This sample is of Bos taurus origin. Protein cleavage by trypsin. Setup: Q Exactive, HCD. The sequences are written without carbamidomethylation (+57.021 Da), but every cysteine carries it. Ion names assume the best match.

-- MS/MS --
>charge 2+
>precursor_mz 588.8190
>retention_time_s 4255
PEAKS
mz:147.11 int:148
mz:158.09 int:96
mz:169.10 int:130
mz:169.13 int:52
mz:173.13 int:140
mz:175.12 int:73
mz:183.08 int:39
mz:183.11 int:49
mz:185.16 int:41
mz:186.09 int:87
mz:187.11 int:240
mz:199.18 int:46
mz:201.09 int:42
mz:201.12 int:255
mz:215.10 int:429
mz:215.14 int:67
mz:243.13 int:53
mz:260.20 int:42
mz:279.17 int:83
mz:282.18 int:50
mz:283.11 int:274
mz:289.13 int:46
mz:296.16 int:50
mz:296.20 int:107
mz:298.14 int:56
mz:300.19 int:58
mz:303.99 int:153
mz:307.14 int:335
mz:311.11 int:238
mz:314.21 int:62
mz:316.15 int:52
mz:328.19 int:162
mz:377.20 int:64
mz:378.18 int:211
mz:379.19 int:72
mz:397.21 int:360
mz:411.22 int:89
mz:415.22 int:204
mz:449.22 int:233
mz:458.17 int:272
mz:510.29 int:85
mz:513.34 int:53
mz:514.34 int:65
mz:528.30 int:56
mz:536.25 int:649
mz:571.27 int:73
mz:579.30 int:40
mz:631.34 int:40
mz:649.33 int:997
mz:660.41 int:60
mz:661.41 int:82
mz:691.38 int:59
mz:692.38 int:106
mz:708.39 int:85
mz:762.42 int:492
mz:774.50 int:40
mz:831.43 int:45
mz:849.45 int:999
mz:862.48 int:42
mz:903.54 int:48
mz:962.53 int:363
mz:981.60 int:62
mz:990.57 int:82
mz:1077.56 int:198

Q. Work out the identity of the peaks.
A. y1 (147.11), y2 (307.14), y3 (378.18), y4 (449.22), y5 (536.25), y6 (649.33), y7 (762.42), y8 (849.45), y9 (962.53), y10 (1077.56), b2 (215.10), b3 (328.19), b4 (415.22), b5 (528.30), y2-18 (289.13), b4-18 (397.21), b5-18 (510.29), a2 (187.11), a3 (300.19), int IS-28 (173.13), int IS-18 (183.11), int IS (201.12), int ISI-18 (296.20), int DIS-18 (298.14), int ISI (314.21), int DIS (316.15)

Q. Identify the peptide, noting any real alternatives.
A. VDISILSAACK
Match confidence: 99%
Next best: none found

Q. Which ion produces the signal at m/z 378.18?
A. It is y3 at m/z 378.18: the last 3 residues (ACK), charge 1+.

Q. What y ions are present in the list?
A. y1, y2, y3, y4, y5, y6, y7, y8, y9 and y10.